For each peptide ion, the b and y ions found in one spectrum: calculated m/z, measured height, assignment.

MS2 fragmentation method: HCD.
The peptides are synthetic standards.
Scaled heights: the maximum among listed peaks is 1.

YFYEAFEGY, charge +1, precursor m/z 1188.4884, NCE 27
311.139(1.00) (b2)
674.282(0.65) (b5)
603.245(0.54) (b4)
474.202(0.43) (b3)
821.350(0.31) (b6)
515.214(0.16) (y4)
950.393(0.16) (b7)
368.145(0.15) (y3)
586.251(0.12) (y5)
878.357(0.11) (y7)
715.293(0.09) (y6)
182.081(0.07) (y1)
1007.415(0.07) (b8)
239.103(0.06) (y2)

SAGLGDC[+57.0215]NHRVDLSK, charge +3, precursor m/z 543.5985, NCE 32
735.860(1.00) (y13(2+))
650.807(0.89) (y11(2+))
159.076(0.31) (b2)
216.098(0.27) (b3)
564.783(0.15) (y9(2+))
707.349(0.14) (y12(2+))
622.296(0.12) (y10(2+))
641.783(0.10) (b12(2+))
234.145(0.10) (y2)
147.113(0.10) (y1)
347.229(0.08) (y3)
771.378(0.06) (y14(2+))
698.325(0.05) (b13(2+))
462.256(0.03) (y4)

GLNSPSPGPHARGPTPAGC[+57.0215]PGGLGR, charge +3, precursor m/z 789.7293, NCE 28
998.500(1.00) (y21(2+))
906.458(0.55) (y19(2+))
1042.016(0.22) (y22(2+))
949.974(0.16) (y20(2+))
1042.510(0.16) (y11)
372.188(0.15) (b4)
941.462(0.10) (y10)
1099.038(0.09) (y23(2+))
285.156(0.09) (b3)
829.421(0.09) (y17(2+))
171.113(0.08) (b2)
712.365(0.07) (y15(2+))
713.863(0.05) (b15(2+))
857.931(0.05) (y18(2+))
676.846(0.05) (y14(2+))
471.235(0.04) (y10(2+))
556.273(0.04) (b6)
797.908(0.03) (b17(2+))
773.372(0.02) (y8)
1196.584(0.02) (y13)
710.347(0.02) (b8)
175.119(0.01) (y1)

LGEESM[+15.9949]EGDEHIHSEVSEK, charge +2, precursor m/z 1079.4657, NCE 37
363.187(1.00) (y3)
815.389(0.96) (y7)
678.330(0.95) (y6)
147.113(0.71) (y1)
171.113(0.55) (b2)
928.473(0.53) (y8)
462.256(0.51) (y4)
300.155(0.47) (b3)
276.155(0.32) (y2)
1065.532(0.30) (y9)
429.198(0.27) (b4)
1495.666(0.25) (y13)

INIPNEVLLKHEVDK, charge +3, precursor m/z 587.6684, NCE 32
710.893(1.00) (y12(2+))
228.134(0.65) (b2)
767.435(0.16) (y13(2+))
627.310(0.12) (y5)
981.573(0.12) (y8)
662.367(0.11) (y11(2+))
755.405(0.09) (y6)
868.489(0.09) (y7)
262.140(0.08) (y2)
1080.641(0.06) (y9)
147.113(0.05) (y1)
824.457(0.05) (y14(2+))
361.208(0.05) (y3)
490.251(0.04) (y4)
341.218(0.04) (b3)
1209.684(0.04) (y10)
1420.779(0.04) (y12)
1323.727(0.02) (y11)
605.346(0.02) (y10(2+))
540.824(0.01) (y9(2+))
780.425(0.01) (b7)
807.946(0.01) (b14(2+))
314.158(0.01) (y5(2+))

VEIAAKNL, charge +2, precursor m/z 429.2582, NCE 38
229.118(1.00) (b2)
374.240(0.37) (y3)
516.314(0.24) (y5)
246.145(0.19) (y2)
445.277(0.19) (y4)
132.102(0.14) (y1)
612.372(0.07) (b6)
629.398(0.06) (y6)
413.239(0.02) (b4)

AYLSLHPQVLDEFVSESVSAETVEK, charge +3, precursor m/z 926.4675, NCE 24
1165.558(1.00) (y11)
763.383(0.98) (y7)
949.484(0.80) (y9)
683.854(0.44) (b12(2+))
862.452(0.44) (y8)
757.388(0.43) (b13(2+))
676.351(0.40) (y6)
1366.700(0.37) (b12)
1078.526(0.32) (y10)
806.922(0.27) (b14(2+))
1513.769(0.26) (b13)
1264.627(0.21) (y12)
476.271(0.19) (y4)
605.314(0.17) (y5)
850.438(0.16) (b15(2+))
1612.837(0.16) (b14)
1122.631(0.13) (b10)
1009.547(0.13) (b9)
619.332(0.11) (b11(2+))
685.367(0.11) (b6)
276.155(0.11) (y2)
1237.658(0.09) (b11)
235.108(0.09) (b2)
958.475(0.08) (b17(2+))
914.959(0.07) (b16(2+))
375.224(0.06) (y3)
147.113(0.06) (y1)
1411.695(0.05) (y13)
1051.526(0.04) (b19(2+))
348.192(0.04) (b3)
632.817(0.03) (y12(2+))
910.478(0.03) (b8)
583.283(0.03) (y11(2+))
1215.605(0.03) (y22(2+))
435.224(0.03) (b4)
1047.018(0.02) (y19(2+))
706.351(0.02) (y13(2+))
1008.010(0.02) (b18(2+))
1272.147(0.01) (y23(2+))
1699.869(0.01) (b15)
505.277(0.01) (b9(2+))
561.819(0.01) (b10(2+))
1115.547(0.01) (y20(2+))
1172.089(0.01) (y21(2+))
548.308(0.01) (b5)

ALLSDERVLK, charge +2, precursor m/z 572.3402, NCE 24
480.280(1.00) (y8(2+))
846.468(0.77) (y7)
959.552(0.63) (y8)
185.128(0.49) (b2)
997.568(0.36) (b9)
147.113(0.28) (y1)
536.822(0.26) (y9(2+))
644.409(0.25) (y5)
298.213(0.19) (b3)
884.484(0.19) (b8)
759.436(0.17) (y6)
423.738(0.12) (y7(2+))
260.197(0.09) (y2)
515.366(0.07) (y4)
500.271(0.07) (b5)
442.745(0.06) (b8(2+))
385.245(0.05) (b4)
785.415(0.04) (b7)
629.314(0.03) (b6)
499.287(0.03) (b9(2+))
393.211(0.02) (b7(2+))
359.265(0.01) (y3)

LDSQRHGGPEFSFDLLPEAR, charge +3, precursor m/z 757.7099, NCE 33
472.251(1.00) (y4)
787.355(0.74) (b14(2+))
539.257(0.68) (b10(2+))
813.446(0.49) (y7)
698.420(0.46) (y6)
1047.547(0.42) (y9)
585.336(0.40) (y5)
960.515(0.38) (y8)
246.156(0.36) (y2)
612.791(0.31) (b11(2+))
656.307(0.22) (b12(2+))
851.412(0.21) (b8)
426.210(0.19) (b8(2+))
737.369(0.18) (b6)
175.119(0.18) (y1)
843.897(0.16) (b15(2+))
794.390(0.16) (b7)
1194.615(0.13) (y10)
1079.519(0.13) (y19(2+))
600.310(0.13) (b5)
229.118(0.12) (b2)
1077.507(0.10) (b10)
1022.006(0.09) (y18(2+))
729.842(0.08) (b13(2+))
474.736(0.08) (b9(2+))
900.439(0.08) (b16(2+))
236.629(0.06) (y4(2+))
914.460(0.05) (y16(2+))
1224.576(0.05) (b11)
978.490(0.04) (y17(2+))
836.410(0.03) (y15(2+))
1311.608(0.03) (b12)
739.370(0.03) (y13(2+))
316.150(0.03) (b3)
369.188(0.02) (b6(2+))
375.199(0.02) (y3)
397.699(0.02) (b7(2+))

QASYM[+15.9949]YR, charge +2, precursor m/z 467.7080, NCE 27
485.218(1.00) (y3)
735.313(0.95) (y5)
338.182(0.73) (y2)
368.160(0.45) (y5(2+))
648.281(0.40) (y4)
324.644(0.39) (y4(2+))
200.103(0.19) (b2)
450.198(0.18) (b4)
806.350(0.18) (y6)
175.119(0.15) (y1)
403.679(0.04) (y6(2+))
287.135(0.04) (b3)

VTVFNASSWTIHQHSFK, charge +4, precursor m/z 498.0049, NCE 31
635.820(1.00) (y10(2+))
201.123(0.84) (b2)
679.336(0.81) (y11(2+))
499.264(0.72) (y8(2+))
592.304(0.68) (y9(2+))
783.390(0.64) (y6)
392.198(0.38) (y6(2+))
381.213(0.36) (y3)
518.272(0.35) (y4)
561.303(0.34) (b5)
997.521(0.33) (y8)
646.331(0.31) (y5)
714.855(0.26) (y12(2+))
147.113(0.25) (y1)
771.876(0.25) (y13(2+))
294.181(0.24) (y2)
896.474(0.23) (y7)
845.410(0.22) (y14(2+))
448.741(0.18) (y7(2+))
447.260(0.17) (b4)
632.340(0.16) (b6)
300.192(0.11) (b3)
1183.601(0.06) (y9)
1270.633(0.05) (y10)
424.216(0.04) (y10(3+))
395.205(0.03) (y9(3+))
453.226(0.03) (y11(3+))
1357.665(0.02) (y11)
259.640(0.01) (y4(2+))

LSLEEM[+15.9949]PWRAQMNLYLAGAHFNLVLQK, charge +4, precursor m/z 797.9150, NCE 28
824.111(1.00) (y21(3+))
959.151(0.98) (y24(3+))
996.846(0.98) (y25(3+))
201.123(0.87) (b2)
916.137(0.86) (y23(3+))
1025.856(0.71) (y26(3+))
873.122(0.48) (y22(3+))
737.414(0.34) (y13(2+))
147.113(0.25) (y1)
1126.637(0.24) (y10)
861.519(0.24) (y7)
388.255(0.22) (y3)
599.341(0.20) (y11(2+))
998.578(0.19) (y8)
275.171(0.19) (y2)
443.250(0.16) (b4)
1197.674(0.15) (y11)
499.793(0.15) (y8(2+))
850.978(0.14) (y15(2+))
801.874(0.14) (b13(2+))
563.822(0.14) (y10(2+))
572.293(0.13) (b5)
655.883(0.12) (y12(2+))
1310.758(0.12) (y12)
729.733(0.11) (y19(3+))
980.527(0.11) (y17(2+))
314.207(0.10) (b3)
1357.657(0.10) (b11)
776.714(0.10) (b20(3+))
487.324(0.09) (y4)
719.328(0.09) (b6)
579.784(0.06) (b9(2+))